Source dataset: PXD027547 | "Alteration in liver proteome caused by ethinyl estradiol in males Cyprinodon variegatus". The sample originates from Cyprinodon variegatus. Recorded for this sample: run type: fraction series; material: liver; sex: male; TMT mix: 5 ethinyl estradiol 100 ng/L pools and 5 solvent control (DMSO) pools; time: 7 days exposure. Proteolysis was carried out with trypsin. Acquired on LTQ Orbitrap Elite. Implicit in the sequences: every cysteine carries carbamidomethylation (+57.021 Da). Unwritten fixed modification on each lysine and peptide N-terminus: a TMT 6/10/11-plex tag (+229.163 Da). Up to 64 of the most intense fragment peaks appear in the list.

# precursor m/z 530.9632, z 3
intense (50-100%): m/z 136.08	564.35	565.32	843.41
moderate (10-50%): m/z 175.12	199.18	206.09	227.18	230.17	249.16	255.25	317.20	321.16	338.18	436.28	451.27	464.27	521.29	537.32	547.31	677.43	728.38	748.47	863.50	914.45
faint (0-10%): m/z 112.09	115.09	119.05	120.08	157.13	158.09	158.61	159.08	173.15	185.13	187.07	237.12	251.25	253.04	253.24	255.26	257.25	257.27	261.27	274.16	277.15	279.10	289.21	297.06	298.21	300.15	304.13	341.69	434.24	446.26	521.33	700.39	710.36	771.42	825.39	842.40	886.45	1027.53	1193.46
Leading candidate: SFTYDALLLYR
Match confidence: 0.99
Mods: only the fixed ones
Share of listed intensity explained: 88%
Cleavages seen: 10 of 10
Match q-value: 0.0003
Protein's organism: Cyprinodon variegatus
Annotated peaks: 175.12: y1, 338.18: y2, 451.27: y3, 564.35: y4, 677.43: y5, 748.47: y6, 863.50: y7, 317.20: b1, 464.27: b2, 565.32: b3, 728.38: b4, 843.41: b5, 914.45: b6, 1027.53: b7, 158.09: y1-NH3, 321.16: y2-NH3, 434.24: y3-NH3, 446.26: b2-H2O, 547.31: b3-H2O, 710.36: b4-H2O, 825.39: b5-H2O, 289.21: a1, 436.28: a2, 537.32: a3, 700.39: a4, 886.45: a6, 157.13: internal AL-CO, 159.08: internal DA-CO, 185.13: internal AL, 187.07: internal DA, 199.18: internal LL-CO, 227.18: internal LL, 249.16: internal LY-CO, 277.15: internal LY, 279.10: internal YD, 298.21: internal ALL, 300.15: internal DAL, 112.09: imm(R-NH3), 120.08: imm(F), 136.08: imm(Y), 230.17: intact tag